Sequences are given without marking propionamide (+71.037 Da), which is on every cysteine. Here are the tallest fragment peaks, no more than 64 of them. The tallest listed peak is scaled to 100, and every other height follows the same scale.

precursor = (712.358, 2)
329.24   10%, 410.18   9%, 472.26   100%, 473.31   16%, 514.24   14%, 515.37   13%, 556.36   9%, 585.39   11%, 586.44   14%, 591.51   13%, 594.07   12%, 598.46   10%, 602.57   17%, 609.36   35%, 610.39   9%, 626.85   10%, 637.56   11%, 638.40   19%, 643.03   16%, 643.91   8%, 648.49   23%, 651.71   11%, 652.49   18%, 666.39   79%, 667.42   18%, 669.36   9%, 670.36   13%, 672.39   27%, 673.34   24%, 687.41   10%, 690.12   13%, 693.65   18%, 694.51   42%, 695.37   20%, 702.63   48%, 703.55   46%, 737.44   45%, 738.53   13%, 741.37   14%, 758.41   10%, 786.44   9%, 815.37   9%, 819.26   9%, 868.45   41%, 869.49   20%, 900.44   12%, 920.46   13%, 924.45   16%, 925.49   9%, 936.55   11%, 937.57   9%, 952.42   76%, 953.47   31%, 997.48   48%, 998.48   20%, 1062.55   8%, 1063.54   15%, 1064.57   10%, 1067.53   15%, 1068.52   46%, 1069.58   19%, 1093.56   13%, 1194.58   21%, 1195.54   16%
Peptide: GANLAEMAGHPSLR
Certainty: firm, 99%
Alternative assignments: -
Theoretical neutral mass: 1422.7038 Da | Matched intensity: 54% | Cleavages seen: 8 of 13 | Order taken from the database: G1-N3, P11-R14
Fragment assignments: 410.18 -> b5-NH3, 472.26 -> y4, 473.31 -> y4 M+1, 556.36 -> b6, 591.51 -> y11++, 609.36 -> y5, 610.39 -> y5 M+1, 666.39 -> y6, 667.42 -> y6 M+1, 669.36 -> b7-H2O, 670.36 -> b7-NH3, 687.41 -> b7, 737.44 -> y7, 738.53 -> y7 M+1, 741.37 -> b8-NH3, 758.41 -> b8, 815.37 -> b9, 868.45 -> y8, 869.49 -> y8 M+1, 924.45 -> a10, 952.42 -> b10, 953.47 -> b10 M+1, 997.48 -> y9, 998.48 -> y9 M+1, 1068.52 -> y10, 1069.58 -> y10 M+1

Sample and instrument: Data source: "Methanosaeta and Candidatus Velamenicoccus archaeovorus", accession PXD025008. Sample conditions: run type: fraction series; organism: Methanosaeta and Candidatus Velamenicoccus archaeovorus (enrichment culture); material: cells; medium: methanogenic medium with limonene as carbon source; fraction: gel slice 10. Digest: trypsin. Instrument = LTQ Orbitrap Velos; fragmentation = CID. Fragment masses are of low resolution, good to about 0.5 m/z.